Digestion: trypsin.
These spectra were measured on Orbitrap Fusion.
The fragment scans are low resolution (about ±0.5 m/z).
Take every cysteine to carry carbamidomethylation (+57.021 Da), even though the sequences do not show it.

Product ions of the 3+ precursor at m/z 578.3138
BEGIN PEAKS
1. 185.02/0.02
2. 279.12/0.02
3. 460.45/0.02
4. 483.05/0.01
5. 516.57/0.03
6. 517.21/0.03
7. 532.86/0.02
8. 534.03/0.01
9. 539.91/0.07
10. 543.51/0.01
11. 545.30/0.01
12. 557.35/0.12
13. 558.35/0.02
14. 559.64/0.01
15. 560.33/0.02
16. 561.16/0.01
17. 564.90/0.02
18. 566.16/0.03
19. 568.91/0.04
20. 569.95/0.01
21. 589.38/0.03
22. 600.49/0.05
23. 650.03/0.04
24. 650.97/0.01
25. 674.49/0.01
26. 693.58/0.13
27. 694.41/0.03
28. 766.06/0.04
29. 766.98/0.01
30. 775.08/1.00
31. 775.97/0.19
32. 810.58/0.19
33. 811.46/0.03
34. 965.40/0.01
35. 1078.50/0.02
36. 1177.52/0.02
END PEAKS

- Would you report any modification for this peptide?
  Modifications to report: none.

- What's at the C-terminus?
  Lysine, K.

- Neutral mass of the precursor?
  Evaluating 3 × (m/z − 1.00728) gives 1731.920 Da.

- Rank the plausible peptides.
  LAYSVIEGELLNHFK
Match confidence: confident, 99%

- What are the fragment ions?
  185.02 is b2 | 600.49 is y10^2+ | 650.03 is y11^2+ | 693.58 is y12^2+ | 766.06 is y13-H2O^2+ | 775.08 is y13^2+ | 810.58 is y14^2+

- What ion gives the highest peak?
  For m/z 775.08, the assignment is y13^2+: the last 13 residues (YSVIEGELLNHFK), charge 2+.

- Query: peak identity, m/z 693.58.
  Ion y12^2+ is the peak at m/z 693.58: the last 12 residues (SVIEGELLNHFK), charge 2+.

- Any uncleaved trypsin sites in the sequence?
  No, none.